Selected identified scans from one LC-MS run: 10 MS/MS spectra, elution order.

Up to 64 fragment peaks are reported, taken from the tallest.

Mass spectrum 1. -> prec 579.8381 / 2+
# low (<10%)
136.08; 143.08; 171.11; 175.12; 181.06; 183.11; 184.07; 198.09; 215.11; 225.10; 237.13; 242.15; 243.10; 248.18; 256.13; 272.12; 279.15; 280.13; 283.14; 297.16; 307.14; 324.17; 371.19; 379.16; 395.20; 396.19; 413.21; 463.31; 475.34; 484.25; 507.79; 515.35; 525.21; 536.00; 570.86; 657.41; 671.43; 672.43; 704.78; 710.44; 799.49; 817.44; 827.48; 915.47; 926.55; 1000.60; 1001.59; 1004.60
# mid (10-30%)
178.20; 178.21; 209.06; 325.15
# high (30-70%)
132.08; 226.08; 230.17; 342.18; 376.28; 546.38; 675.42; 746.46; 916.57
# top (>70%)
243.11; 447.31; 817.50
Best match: NQVAAEVAK[TMT6plex]
Confidence: secure, 99%
Annotated peaks:
ion	m/z
b2	243.11
y6	817.50
y2	447.31
y5	746.46
y1	376.28
y4	675.42
y3	546.38
b2-NH3	226.08
b3	342.18
tag ion	230.17
y7	916.57
b3-NH3	325.15
b4	413.21
y4-H2O	657.41
b4-NH3	396.19
AAE internal	272.12
VAAE internal	371.19
y6-H2O	799.49
b3-H2O	324.17
AA internal	143.08
a2	215.11
VA internal	171.11
b2-H2O	225.10
b4-H2O	395.20
b5	484.25
VAA internal	242.15

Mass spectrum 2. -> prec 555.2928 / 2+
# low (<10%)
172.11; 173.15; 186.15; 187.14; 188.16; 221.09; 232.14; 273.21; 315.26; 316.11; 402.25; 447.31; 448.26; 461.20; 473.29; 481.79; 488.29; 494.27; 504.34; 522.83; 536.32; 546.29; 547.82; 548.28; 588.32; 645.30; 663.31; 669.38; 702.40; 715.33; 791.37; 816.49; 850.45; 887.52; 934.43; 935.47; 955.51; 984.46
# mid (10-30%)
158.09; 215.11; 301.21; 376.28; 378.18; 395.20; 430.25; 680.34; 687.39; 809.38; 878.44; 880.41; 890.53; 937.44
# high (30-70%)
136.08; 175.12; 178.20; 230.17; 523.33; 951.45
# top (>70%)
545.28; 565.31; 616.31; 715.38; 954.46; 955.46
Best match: [TMT6plex]-AEDAVYGR
Confidence: secure, 99%
Annotated peaks:
ion	m/z
y5	565.31
b4	616.31
b5	715.38
b3	545.28
tag ion	230.17
Imm-Y	136.08
y1	175.12
y3-NH3	378.18
a5	687.39
y2-NH3	215.11
y6	680.34
b6	878.44
y1-NH3	158.09
y7	809.38
b2	430.25
b1	301.21
y3	395.20
a1	273.21
a6	850.45
b7	935.47
y2	232.14
a2	402.25
y4	494.27
precursor-H2O²⁺	546.29
YG internal	221.09
a4	588.32
y6-NH3	663.31
EDA internal	316.11
y7-H2O	791.37
y5-NH3	548.28

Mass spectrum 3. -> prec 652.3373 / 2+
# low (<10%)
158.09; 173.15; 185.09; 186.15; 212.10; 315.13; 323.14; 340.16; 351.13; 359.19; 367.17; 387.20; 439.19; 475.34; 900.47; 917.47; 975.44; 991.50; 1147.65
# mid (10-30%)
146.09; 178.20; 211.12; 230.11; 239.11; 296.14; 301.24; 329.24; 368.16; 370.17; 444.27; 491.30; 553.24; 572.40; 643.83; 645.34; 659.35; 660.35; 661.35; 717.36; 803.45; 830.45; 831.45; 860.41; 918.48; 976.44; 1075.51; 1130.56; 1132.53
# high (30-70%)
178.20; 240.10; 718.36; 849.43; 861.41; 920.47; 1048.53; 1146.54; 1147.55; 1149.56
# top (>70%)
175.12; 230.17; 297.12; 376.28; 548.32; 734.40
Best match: [TMT6plex]-VDSEGISPN[Deamidated]R
Confidence: secure, 98%
Annotated peaks:
ion	m/z
tag ion	230.17
y1	175.12
b2	444.27
b5	717.36
y3-NH3	370.17
y8	860.41
b4	660.35
precursor-NH3²⁺	643.83
b1	329.24
a1	301.24
b6	830.45
b7	917.47
y9	975.44
y3	387.20
y1-NH3	158.09

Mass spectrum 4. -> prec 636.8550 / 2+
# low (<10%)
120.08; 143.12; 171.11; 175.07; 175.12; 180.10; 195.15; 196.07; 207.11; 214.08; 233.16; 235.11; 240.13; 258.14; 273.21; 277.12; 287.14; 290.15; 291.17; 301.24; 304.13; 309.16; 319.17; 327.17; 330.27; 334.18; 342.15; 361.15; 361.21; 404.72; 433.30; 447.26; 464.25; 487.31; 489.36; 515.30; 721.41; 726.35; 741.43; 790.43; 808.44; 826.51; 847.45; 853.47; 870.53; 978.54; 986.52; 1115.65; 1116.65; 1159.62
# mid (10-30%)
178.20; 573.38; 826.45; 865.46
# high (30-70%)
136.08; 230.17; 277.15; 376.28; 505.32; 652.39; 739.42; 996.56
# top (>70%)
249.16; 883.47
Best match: IYIGSSFEK[TMT6plex]
Confidence: secure, 99%
Annotated peaks:
ion	m/z
y6	883.47
a2	249.16
Imm-Y	136.08
y1	376.28
y2	505.32
b2	277.15
y7	996.56
y3	652.39
y4	739.42
tag ion	230.17
y5	826.45
y6-H2O	865.46
Imm-F	120.08
IG internal	171.11
y2-H2O	487.31
IGS internal	258.14
y7-H2O	978.54
SF-CO internal	207.11
y8	1159.62
IGS-H2O internal	240.13
YIG internal	334.18
y5-H2O	808.44
y4-H2O	721.41
IG-CO internal	143.12
SF internal	235.11
SS internal	175.07
y4-H2O²⁺	361.21
b4	447.26
FE internal	277.12
y5-H2O²⁺	404.72

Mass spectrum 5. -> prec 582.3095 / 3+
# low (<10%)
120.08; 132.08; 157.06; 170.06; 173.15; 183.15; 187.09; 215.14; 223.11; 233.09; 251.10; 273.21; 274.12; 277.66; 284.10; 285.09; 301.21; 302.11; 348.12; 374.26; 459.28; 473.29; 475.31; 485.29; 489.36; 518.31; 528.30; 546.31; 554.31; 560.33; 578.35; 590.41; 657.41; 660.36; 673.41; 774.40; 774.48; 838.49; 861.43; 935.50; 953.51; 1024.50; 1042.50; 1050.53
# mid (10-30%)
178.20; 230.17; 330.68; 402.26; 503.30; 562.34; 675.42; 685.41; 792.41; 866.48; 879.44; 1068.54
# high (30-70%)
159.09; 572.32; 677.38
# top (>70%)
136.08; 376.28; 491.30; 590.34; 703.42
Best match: [TMT6plex]-ATTSLYSDWDK[TMT6plex]
Confidence: secure, 99%
Annotated peaks:
ion	m/z
b4	590.34
y2	491.30
b5	703.42
Imm-Y	136.08
y1	376.28
b4-H2O	572.32
Imm-W	159.09
y3	677.38
tag ion	230.17
a5	675.42
y5	879.44
b8	1068.54
b5-H2O	685.41
b3	503.30
y4	792.41
a4	562.34
b6	866.48
y3-NH3²⁺	330.68
b2	402.26
b1	301.21
b3-H2O	485.29
DW-CO internal	274.12
y5-H2O	861.43
a6	838.49
a1	273.21
a3	475.31
b7	953.51
y4-H2O	774.40
y6	1042.50
YS-CO internal	223.11
b8-H2O	1050.53
DW internal	302.11
y6-H2O	1024.50
YS-H2O internal	233.09
YS internal	251.10
b7-H2O	935.50
a2	374.26
y3-NH3	660.36
y2-H2O	473.29

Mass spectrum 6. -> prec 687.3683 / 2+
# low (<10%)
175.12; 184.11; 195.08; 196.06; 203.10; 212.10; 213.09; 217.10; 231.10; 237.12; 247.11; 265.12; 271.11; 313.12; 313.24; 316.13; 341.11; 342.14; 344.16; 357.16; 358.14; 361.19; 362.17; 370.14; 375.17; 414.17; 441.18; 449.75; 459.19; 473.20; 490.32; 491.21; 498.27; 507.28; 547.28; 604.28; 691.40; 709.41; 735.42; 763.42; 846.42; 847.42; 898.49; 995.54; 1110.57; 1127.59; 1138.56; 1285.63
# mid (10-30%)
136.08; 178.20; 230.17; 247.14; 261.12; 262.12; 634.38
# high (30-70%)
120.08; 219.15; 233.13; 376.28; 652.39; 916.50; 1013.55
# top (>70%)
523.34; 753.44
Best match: VFNPYTEFK[TMT6plex]
Confidence: secure, 99%
Annotated peaks:
ion	m/z
y4	753.44
y2	523.34
y6	1013.55
y3	652.39
y1	376.28
a2	219.15
y5	916.50
PY-CO internal	233.13
Imm-F	120.08
tag ion	230.17
b2	247.14
Imm-Y	136.08
PY internal	261.12
FN internal	262.12
y3-H2O	634.38
PYT internal	362.17
y6-H2O²⁺	498.27
y5-H2O	898.49
b3-NH3	344.16
b3	361.19
y6-H2O	995.54
y4-H2O	735.42
y7	1127.59
NPY internal	375.17
y5-H2O²⁺	449.75
b5-NH3	604.28
y6²⁺	507.28
NP internal	212.10
PYTE internal	491.21
YT internal	265.12
NP-CO internal	184.11
TE internal	231.10
y7-NH3	1110.57
YT-H2O internal	247.11
TE-H2O internal	213.09
YT-CO internal	237.12
TE-CO internal	203.10

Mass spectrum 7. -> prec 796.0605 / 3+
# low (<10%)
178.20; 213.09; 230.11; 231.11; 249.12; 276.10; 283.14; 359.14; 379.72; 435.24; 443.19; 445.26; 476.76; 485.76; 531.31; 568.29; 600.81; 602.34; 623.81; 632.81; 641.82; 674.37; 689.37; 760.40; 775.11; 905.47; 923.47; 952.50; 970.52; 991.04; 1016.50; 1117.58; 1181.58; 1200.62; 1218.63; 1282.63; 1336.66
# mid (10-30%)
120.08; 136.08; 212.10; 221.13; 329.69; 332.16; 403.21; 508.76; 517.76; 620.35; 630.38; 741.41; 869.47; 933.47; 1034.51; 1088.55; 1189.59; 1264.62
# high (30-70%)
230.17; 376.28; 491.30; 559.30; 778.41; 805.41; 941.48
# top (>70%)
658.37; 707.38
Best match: [TMT6plex]-AGSNVM[Dioxidation]QTFTFYASEDK[TMT6plex]
Confidence: probable, 90%
Annotated peaks:
ion	m/z
b5	658.37
y4	707.38
y5	778.41
b4	559.30
y1	376.28
y6	941.48
y2	491.30
tag ion	230.17
a5	630.38
Imm-F	120.08
y3	620.35
y7	1088.55
y8	1189.59
TF-CO internal	221.13
Imm-Y	136.08
QT-H2O internal	212.10
TF internal	249.12
y9	1336.66
TF-H2O internal	231.11
b3	445.26
y5-H2O	760.40
a4	531.31
y4-H2O	689.37
y6-H2O	923.47
y3-H2O	602.34
QT internal	230.11

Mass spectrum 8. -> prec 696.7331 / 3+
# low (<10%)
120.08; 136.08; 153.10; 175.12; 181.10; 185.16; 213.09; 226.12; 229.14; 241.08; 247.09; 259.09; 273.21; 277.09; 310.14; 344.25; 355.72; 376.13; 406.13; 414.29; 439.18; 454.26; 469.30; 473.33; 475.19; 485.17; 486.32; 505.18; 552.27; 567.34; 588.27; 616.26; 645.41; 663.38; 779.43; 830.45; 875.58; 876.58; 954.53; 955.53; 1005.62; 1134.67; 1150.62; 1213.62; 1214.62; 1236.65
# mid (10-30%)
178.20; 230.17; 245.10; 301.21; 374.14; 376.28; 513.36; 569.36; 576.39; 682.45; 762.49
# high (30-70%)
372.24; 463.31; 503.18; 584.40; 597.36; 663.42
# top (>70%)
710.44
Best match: [TMT6plex]-AAPQLPM[Oxidation]EELVSLSK[TMT6plex] with an M+1 precursor
Confidence: probable, 95%
Annotated peaks:
ion	m/z
b5	710.44
b4	597.36
y4	663.42
y2	463.31
PM[Oxidation]EE internal	503.18
b2	372.24
PM[Oxidation]E internal	374.14
tag ion	230.17
a5	682.45
PM[Oxidation] internal	245.10
y1	376.28
y5	762.49
y3	576.39
b1	301.21
a4	569.36
PM[Oxidation]EEL internal	616.26
y6+i	876.58
y6	875.58
PQ internal	226.12
a2	344.25
EE internal	259.09
a1	273.21
y4-H2O	645.41
M[Oxidation]EE internal	406.13
EE-H2O internal	241.08
b7+i	955.53
M[Oxidation]E internal	277.09
b3	469.30
b7	954.53

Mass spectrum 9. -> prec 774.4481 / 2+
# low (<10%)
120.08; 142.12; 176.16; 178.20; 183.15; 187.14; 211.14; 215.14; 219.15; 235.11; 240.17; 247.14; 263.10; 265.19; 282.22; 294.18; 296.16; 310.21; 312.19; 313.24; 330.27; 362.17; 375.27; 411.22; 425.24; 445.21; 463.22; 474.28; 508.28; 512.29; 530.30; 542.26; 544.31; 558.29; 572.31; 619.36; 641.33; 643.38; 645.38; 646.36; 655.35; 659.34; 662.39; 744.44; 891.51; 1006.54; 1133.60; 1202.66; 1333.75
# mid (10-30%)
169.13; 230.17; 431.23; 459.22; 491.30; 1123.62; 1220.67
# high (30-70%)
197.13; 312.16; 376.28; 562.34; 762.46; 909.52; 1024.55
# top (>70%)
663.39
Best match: ITLPVDFVTADK[TMT6plex]
Confidence: secure, 99%
Annotated peaks:
ion	m/z
y4	663.39
PVD internal	312.16
y1	376.28
y7	1024.55
y5	762.46
y3	562.34
b2-H2O	197.13
y6	909.52
PVDF internal	459.22
y9	1220.67
y2	491.30
tag ion	230.17
y8	1123.62
a2	187.14
b2	215.14
b3-H2O	310.21
PVDFV internal	558.29
DF internal	263.10
VDF internal	362.17
LP internal	211.14
LPVD internal	425.24
DF-CO internal	235.11
y4-H2O	645.38
y7-H2O	1006.54
LP-CO internal	183.15
Imm-F	120.08
y9-H2O	1202.66
y5-H2O	744.44
y6-H2O	891.51
FV-CO internal	219.15
FV internal	247.14
y4-NH3	646.36
PVDFVT internal	659.34
TLP internal	312.19
y10	1333.75
DFVT internal	463.22
TLP-H2O internal	294.18
y2-NH3	474.28

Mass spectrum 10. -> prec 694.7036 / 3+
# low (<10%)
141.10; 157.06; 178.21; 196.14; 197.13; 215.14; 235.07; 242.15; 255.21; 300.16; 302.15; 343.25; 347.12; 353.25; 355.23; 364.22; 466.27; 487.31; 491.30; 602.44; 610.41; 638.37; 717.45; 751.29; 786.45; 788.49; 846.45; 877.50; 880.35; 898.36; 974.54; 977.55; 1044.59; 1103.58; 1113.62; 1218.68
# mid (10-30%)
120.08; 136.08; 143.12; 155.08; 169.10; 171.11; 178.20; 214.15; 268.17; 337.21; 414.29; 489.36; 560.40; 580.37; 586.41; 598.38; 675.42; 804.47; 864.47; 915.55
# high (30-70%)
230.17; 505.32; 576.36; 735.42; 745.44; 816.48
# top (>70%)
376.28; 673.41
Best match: SSGDYSATFLPGLIPAEK[TMT6plex]
Confidence: probable, 90%
Annotated peaks:
ion	m/z
y4	673.41
y1	376.28
tag ion	230.17
y3	576.36
y2	505.32
Imm-F	120.08
y4²⁺	337.21
LPG internal	268.17
Imm-Y	136.08
b9-H2O	898.36
y2-H2O	487.31
b4	347.12
b8-H2O	751.29
b2-H2O	157.06

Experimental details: Sample source (organism): Mus musculus. Conditions of this sample: run type: fraction series; material: liver; genotype: Hlcs floxed; time: 24 h fasted; tmt mix: eGFP-injected control and iCre-injected Hlcs liver knockout; fraction: 3. Peptides were produced with trypsin as the protease. Fragmentation: HCD; instrument: Orbitrap Fusion Lumos.